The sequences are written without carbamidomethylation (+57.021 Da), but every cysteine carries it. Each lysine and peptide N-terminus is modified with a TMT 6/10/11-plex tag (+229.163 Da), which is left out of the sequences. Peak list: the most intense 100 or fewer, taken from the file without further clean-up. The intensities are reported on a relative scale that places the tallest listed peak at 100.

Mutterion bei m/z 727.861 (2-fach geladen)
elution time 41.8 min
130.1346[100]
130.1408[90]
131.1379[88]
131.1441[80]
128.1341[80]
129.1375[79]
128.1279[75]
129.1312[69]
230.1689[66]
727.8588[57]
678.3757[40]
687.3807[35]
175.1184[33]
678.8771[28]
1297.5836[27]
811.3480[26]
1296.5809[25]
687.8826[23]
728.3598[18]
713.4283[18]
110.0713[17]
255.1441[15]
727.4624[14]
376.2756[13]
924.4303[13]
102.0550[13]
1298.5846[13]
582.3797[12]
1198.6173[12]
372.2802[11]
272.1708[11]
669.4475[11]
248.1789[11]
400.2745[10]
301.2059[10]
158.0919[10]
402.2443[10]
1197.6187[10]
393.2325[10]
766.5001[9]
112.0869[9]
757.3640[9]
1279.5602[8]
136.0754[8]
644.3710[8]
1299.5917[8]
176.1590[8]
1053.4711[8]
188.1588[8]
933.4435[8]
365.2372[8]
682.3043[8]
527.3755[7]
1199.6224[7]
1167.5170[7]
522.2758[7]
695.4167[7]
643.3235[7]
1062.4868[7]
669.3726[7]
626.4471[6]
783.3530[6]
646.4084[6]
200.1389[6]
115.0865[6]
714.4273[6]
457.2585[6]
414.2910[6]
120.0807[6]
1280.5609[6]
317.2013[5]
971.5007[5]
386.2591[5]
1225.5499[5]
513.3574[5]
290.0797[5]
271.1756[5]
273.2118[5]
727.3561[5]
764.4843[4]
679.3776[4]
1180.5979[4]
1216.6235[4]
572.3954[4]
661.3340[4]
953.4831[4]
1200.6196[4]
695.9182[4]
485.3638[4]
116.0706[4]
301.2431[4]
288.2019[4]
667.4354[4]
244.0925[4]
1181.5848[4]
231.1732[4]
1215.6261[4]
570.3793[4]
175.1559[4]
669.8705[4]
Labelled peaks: 175.1184 y1 +R; 288.2019 y2 +L; 402.2443 y3 +N; 644.3710 y5 +LE; 933.4435 y7 +CE; 1062.4868 y8 +E; 393.2325 b1 +Y; 522.2758 b2 +E; 682.3043 b3 +C; 811.3480 b4 +E; 924.4303 b5 +L; 1053.4711 b6 +E; 1167.5170 b7 +N; 158.0919 y1-NH3; 271.1756 y2-NH3; 365.2372 a1; 783.3530 a4; 727.8588 parent++; 102.0550 imm. E; 112.0869 imm. R-NH3; 136.0754 imm. Y; 230.1689 tag ion; 128.1279 reporter; 128.1341 reporter; 129.1312 reporter; 129.1375 reporter; 130.1346 reporter; 130.1408 reporter; 131.1379 reporter; 131.1441 reporter; 231.1732 tag ion iso1; 728.3598 parent++ iso1
Leading candidate: YECELENLR
Chance of being right: 0.99
PTMs: only the fixed ones; Chemical formula: C59[13C]4H100N15[15N]O21S; Monoisotopic mass: 1453.7074 Da; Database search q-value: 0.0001; Organism: Homo sapiens

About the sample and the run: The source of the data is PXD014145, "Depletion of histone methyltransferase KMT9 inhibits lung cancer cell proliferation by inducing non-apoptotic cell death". Species: Homo sapiens. Conditions of this sample: strain: A549; material: cells; time: 3 days after transfection; medium: DMEM with 10% fetal calf serum; mixed conditions: siControl and siKMT9alpha knock-down, 4 replicates each. Digestion was done with trypsin. Instrument used: Q Exactive. Fragmentation used: HCD.